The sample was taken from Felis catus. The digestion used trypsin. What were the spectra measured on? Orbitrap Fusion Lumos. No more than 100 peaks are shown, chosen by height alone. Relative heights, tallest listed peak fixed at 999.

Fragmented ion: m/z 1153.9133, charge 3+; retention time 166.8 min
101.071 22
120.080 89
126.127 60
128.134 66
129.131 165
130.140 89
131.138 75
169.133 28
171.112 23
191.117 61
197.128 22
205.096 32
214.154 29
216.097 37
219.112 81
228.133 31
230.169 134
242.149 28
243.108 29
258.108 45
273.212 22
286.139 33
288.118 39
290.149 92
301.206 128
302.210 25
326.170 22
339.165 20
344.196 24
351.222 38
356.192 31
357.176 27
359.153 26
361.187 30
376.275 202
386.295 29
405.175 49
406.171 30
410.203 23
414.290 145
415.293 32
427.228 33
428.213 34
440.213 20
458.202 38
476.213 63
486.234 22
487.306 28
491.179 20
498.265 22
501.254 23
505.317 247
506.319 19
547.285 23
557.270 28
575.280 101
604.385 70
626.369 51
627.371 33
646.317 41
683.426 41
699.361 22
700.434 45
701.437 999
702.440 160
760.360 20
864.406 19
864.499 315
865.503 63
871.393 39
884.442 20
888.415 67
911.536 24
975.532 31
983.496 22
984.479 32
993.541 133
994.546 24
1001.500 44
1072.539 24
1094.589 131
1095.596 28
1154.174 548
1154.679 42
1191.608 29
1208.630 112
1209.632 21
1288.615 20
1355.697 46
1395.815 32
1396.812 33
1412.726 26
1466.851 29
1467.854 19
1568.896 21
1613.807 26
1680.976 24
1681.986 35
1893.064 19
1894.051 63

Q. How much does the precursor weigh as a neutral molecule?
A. 3458.718 Da; that is (m/z − 1.00728) times 3.

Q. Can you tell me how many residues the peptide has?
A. It contains 31 residues.

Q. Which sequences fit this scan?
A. AFAADVANQLATDAVQIFGGSGFNTEYPVEK(tmt)
Confidence: near certain

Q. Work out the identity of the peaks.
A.
101.071  Q immonium
120.080  F immonium
126.127  reporter
128.134  reporter
129.131  reporter
130.140  reporter
131.138  reporter
169.133  internal PV-CO
171.112  internal VA
191.117  a2
197.128  internal PV
205.096  internal FG
214.154  internal QL-CO
216.097  internal NT
219.112  b2
228.133  internal VQ
230.169  whole tag
242.149  internal QL
243.108  internal NQ
258.108  internal AAD
286.139  internal ADV
288.118  internal ATD
290.149  b3
326.170  internal PVE
351.222  y4^2
356.192  internal NQL
357.176  internal AADV
359.153  internal ATDA
361.187  b4
376.275  y1
405.175  internal FAAD
406.171  internal SGFN
427.228  internal ANQL
458.202  b5-H2O
476.213  b5
487.306  y2-H2O
505.317  y2
506.319  y2 M+1
547.285  a6
557.270  b6-H2O
575.280  b6
604.385  y3
646.317  b7
683.426  y4-H2O
701.437  y4
702.440  y4 M+1
760.360  b8
864.499  y5
865.503  y5 M+1
871.393  b9-NH3
888.415  b9
975.532  y6-H2O
983.496  b10-H2O
984.479  b10-NH3
993.541  y6
994.546  y6 M+1
1001.500  b10
1072.539  b11
1094.589  y7
1095.596  y7 M+1
1191.608  y8-NH3
1208.630  y8
1209.632  y8 M+1
1288.615  b13
1355.697  y9
1412.726  y10
1613.807  y13

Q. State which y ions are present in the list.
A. y1, y2, y3, y4, y5, y6, y7, y8, y9, y10 and y13.

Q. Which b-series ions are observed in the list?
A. b2, b3, b4, b5, b6, b7, b8, b9, b10, b11 and b13.